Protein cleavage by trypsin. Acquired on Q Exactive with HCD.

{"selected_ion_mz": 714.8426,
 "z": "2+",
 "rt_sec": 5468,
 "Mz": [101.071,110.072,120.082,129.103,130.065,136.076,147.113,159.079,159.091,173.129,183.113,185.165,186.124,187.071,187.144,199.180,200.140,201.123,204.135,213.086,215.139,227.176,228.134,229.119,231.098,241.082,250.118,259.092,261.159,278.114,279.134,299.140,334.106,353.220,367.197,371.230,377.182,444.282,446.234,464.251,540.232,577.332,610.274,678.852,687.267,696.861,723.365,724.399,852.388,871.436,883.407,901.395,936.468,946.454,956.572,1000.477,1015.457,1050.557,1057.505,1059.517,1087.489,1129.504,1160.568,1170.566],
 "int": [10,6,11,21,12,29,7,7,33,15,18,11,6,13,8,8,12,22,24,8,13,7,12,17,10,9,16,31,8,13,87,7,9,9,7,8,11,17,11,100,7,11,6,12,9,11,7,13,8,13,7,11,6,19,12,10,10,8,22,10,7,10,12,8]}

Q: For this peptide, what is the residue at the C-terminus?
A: Lysine (K)

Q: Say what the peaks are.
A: 147.11 = y1 +K; 204.14 = y2 +G; 367.20 = y3 +Y; 464.25 = y4 +P; 577.33 = y5 +L; 724.40 = y6 +F; 871.44 = y7 +M(+15.99); 1000.48 = y8 +E; 1057.51 = y9 +G; 1170.57 = y10 +L; 259.09 = b2 +EE; 129.10 = y1-H2O; 186.12 = y2-H2O; 241.08 = b2-H2O; 540.23 = b5-H2O; 687.27 = b6-H2O; 231.10 = a2; 334.11 = internal-GEM(+15.99); 120.08 = F immonium; 136.08 = Y immonium

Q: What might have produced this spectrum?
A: EELGEM(+15.99)FLPYGK (99%)